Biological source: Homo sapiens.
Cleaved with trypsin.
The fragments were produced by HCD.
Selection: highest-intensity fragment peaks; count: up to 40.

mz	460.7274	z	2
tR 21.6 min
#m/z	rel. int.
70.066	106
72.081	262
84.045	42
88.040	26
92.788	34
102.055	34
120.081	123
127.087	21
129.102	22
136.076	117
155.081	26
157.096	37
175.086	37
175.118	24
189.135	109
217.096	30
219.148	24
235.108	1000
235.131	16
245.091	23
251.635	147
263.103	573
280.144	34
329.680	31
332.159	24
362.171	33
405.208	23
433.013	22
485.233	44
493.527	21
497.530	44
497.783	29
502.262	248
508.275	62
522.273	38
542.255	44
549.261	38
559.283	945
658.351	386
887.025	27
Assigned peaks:
189.135: y1
405.208: y3
502.262: y4
251.635: y4^2
559.283: y5
280.144: y5^2
658.351: y6
329.680: y6^2
263.103: b2
362.171: b3
485.233: y4-17
542.255: y5-17
245.091: b2-18
88.040: a1
235.108: a2
127.087: internal GP-28
129.102: internal VG-28
155.081: internal GP
157.096: internal VG
70.066: Imm-P
72.081: Imm-V
84.045: Imm-E-18
102.055: Imm-E
120.081: Imm-F
Possible identities:
1) DFVGPSER[Methyl]	almost certain, 99%
PTMs: methylation on R8; Formula: C40H61N11O14; Monoisotopic mass: 919.4399 Da; Precursor error: +0.3 ppm; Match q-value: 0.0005; Source protein: Thyroid hormone receptor-associated protein 3 (THRAP3, Q9Y2W1)